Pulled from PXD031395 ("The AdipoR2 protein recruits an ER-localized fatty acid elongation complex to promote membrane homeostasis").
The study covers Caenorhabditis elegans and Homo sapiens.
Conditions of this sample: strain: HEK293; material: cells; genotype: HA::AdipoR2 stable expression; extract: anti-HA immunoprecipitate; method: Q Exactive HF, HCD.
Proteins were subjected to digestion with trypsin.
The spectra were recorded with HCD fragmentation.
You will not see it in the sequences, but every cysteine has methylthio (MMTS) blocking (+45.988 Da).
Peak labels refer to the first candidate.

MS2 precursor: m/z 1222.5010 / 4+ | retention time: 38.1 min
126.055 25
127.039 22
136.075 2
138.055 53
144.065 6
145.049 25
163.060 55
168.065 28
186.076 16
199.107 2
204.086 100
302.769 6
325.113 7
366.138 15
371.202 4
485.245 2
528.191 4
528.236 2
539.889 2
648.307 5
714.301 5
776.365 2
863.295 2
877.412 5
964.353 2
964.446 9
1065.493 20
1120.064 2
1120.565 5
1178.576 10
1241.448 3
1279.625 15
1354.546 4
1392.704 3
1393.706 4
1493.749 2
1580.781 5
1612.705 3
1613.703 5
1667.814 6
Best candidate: not identified
Measured neutral mass: 4885.975 Da